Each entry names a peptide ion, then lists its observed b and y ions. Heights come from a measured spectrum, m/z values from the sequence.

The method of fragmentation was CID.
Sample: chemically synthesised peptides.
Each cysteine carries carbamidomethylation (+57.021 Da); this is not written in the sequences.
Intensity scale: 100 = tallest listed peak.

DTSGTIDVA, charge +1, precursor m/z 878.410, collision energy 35
462.183 2 b5
575.267 11 b6
662.336 3 y7
690.294 11 b7
789.362 100 b8

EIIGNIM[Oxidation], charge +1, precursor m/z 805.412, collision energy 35
279.137 14 y2
356.218 3 b3
393.180 8 y3
450.202 39 y4
527.282 27 b5
563.286 100 y5
640.366 70 b6

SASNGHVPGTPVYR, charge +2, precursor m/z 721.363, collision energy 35
534.303 6 y4
554.232 10 b6
598.812 1 y11(2+)
635.351 9 y5
642.328 5 y12(2+)
653.300 48 b7
692.373 2 y6
789.425 100 y7
888.494 13 y8
908.422 3 b10
1025.553 2 y9
1082.574 1 y10

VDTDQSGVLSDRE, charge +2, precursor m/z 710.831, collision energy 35
215.103 2 b2
304.162 13 y2
316.150 3 b3
359.690 2 y6(2+)
419.188 17 y3
431.177 6 b4
431.717 3 y8(2+)
495.746 3 y9(2+)
506.221 85 y4
553.260 4 y10(2+)
559.236 17 b5
603.784 35 y11(2+)
619.305 100 y5
637.305 21 b12(2+)
646.268 18 b6
661.297 9 y12(2+)
703.289 5 b7
718.373 9 y6
775.394 46 y7
802.358 34 b8
862.427 55 y8
915.442 32 b9
990.485 22 y9
1002.474 6 b10
1105.512 10 y10
1117.501 8 b11
1206.560 7 y11
1273.602 1 b12

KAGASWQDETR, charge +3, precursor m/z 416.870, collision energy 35
175.119 2 y1
200.139 4 b2
257.161 1 b3
260.622 8 y4(2+)
276.167 10 y2
301.158 40 b6(2+)
324.651 20 y5(2+)
328.198 9 b4
365.188 59 b7(2+)
405.209 40 y3
422.701 1 b8(2+)
461.207 2 y7(2+)
487.222 4 b9(2+)
520.236 100 y4
525.236 2 y9(2+)
537.746 1 b10(2+)
560.755 2 y10(2+)
601.309 30 b6
648.295 15 y5
729.368 4 b7

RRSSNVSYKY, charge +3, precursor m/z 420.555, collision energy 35
182.081 20 y1
301.162 2 b5(2+)
310.176 3 y2
350.696 3 b6(2+)
394.212 15 b7(2+)
400.242 5 b3
475.744 41 b8(2+)
539.791 100 b9(2+)
560.271 2 y4
601.316 2 b5

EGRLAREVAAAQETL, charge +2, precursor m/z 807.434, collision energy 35
343.172 3 b3
406.722 2 b7(2+)
456.257 2 b4
491.775 3 b9(2+)
527.294 6 b5
562.812 5 b11(2+)
626.841 15 b12(2+)
683.395 8 b6
691.363 50 b13(2+)
703.362 1 y7
714.402 6 y13(2+)
741.887 28 b14(2+)
742.913 100 y14(2+)
911.506 2 b8
982.543 2 b9
1053.580 1 b10
1087.574 2 y10
1124.617 2 b11
1158.611 4 y11
1271.695 7 y12